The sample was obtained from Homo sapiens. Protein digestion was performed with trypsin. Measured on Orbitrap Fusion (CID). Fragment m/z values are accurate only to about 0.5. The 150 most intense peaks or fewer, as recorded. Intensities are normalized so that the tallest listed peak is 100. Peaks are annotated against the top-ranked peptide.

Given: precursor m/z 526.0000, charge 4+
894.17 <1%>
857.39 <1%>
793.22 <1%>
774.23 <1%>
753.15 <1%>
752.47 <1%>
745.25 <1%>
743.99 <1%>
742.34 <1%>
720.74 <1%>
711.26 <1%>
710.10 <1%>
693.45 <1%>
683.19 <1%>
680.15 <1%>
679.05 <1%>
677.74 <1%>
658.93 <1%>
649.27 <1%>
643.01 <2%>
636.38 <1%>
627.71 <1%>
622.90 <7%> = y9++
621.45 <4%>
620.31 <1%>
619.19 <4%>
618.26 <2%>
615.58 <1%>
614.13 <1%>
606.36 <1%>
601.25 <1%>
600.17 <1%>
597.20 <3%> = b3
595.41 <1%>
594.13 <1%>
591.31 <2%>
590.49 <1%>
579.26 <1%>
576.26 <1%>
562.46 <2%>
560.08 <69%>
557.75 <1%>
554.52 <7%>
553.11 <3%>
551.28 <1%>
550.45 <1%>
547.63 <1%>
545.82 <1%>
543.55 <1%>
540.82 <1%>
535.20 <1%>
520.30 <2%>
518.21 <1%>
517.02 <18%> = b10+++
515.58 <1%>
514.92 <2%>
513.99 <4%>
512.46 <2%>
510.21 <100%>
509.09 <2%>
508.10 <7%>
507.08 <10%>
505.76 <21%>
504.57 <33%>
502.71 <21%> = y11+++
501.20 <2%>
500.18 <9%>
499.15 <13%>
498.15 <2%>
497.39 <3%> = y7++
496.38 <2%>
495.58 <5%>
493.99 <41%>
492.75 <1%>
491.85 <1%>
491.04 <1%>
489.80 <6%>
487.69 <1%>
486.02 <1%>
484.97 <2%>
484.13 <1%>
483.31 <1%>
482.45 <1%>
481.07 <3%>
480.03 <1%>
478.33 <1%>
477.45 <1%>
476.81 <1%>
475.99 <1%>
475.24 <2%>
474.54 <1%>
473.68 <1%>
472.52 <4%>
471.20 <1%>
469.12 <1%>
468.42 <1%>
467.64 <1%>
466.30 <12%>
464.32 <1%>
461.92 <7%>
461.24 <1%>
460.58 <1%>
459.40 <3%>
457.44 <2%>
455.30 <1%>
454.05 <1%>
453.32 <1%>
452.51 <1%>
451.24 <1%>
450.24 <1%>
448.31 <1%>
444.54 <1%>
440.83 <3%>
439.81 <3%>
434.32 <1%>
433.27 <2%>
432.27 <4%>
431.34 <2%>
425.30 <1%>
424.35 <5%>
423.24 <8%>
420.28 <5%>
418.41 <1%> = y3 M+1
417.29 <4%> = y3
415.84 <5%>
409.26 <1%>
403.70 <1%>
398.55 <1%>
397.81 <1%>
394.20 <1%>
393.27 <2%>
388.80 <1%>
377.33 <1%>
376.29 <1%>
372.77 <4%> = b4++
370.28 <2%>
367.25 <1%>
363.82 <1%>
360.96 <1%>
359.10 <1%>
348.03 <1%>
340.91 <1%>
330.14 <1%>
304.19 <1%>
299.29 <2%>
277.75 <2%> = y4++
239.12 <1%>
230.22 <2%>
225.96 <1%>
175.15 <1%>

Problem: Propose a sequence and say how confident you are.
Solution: [+229.1629]-HTEM[+15.9949]IHNYM[+15.9949]EHLER (high)